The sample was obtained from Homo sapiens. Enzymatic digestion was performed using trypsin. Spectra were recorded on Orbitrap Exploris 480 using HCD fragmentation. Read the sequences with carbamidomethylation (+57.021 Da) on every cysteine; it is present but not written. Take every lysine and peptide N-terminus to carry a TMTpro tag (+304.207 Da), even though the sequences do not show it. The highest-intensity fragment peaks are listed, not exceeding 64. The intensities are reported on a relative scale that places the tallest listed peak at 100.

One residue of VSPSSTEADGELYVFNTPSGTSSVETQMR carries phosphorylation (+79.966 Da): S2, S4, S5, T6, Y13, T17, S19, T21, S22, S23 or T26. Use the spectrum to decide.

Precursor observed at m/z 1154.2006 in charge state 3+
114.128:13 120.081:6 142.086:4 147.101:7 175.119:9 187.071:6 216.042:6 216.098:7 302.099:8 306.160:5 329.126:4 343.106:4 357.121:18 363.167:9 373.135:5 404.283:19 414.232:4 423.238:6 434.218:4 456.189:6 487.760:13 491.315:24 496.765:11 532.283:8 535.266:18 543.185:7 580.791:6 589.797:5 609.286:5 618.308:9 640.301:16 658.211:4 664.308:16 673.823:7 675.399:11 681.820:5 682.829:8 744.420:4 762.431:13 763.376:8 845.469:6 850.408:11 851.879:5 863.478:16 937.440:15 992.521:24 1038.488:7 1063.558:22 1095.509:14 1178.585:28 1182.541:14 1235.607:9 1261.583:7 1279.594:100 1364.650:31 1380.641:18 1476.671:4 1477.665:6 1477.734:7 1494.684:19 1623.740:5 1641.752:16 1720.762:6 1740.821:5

Modification at Y13 explains y13 at 1380.641, y14 at 1494.684 and y15 at 1641.752; modification at T17 does not. The assignment to Y13 agrees with y12 at 1279.594, y13 at 1380.641 and y14 at 1494.684, while the assignment to S19 does not. On the basis of b7 at 992.521, b9 at 1178.585 and b11 at 1364.650, the site that fits is Y13, not T6. The position is Y13, as in VSPSSTEADGELY[Phospho]VFNTPSGTSSVETQMR.

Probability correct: 99%
Fragment ions: 120.081 is imm F | 175.119 is y1 | 187.071 is int. AD | 216.042 is imm Y(ph) | 216.098 is int. NT | 302.099 is int. DGE | 306.160 is y2 | 329.126 is int. LY[Phospho]-28 | 343.106 is int. Y[Phospho]V | 357.121 is int. LY[Phospho] | 363.167 is int. FNT | 373.135 is int. EADG | 404.283 is b1 | 434.218 is y3 | 456.189 is int. LY[Phospho]V | 491.315 is b2 | 535.266 is y4 | 543.185 is int. GELY[Phospho] | 640.301 is y12^2+ | 664.308 is y5 | 675.399 is b4 | 681.820 is y13-18^2+ | 744.420 is b5-18 | 762.431 is b5 | 763.376 is y6 | 845.469 is b6-18 | 850.408 is y7 | 863.478 is b6 | 937.440 is y8 | 992.521 is b7 | 1038.488 is y9 | 1063.558 is b8 | 1095.509 is y10 | 1178.585 is b9 | 1182.541 is y11 | 1235.607 is b10 | 1261.583 is y12-18 | 1279.594 is y12 | 1364.650 is b11 | 1380.641 is y13 | 1476.671 is y14-18 | 1477.665 is y14-17 | 1477.734 is b12 | 1494.684 is y14 | 1623.740 is y15-18 | 1641.752 is y15 | 1720.762 is b13 | 1740.821 is y16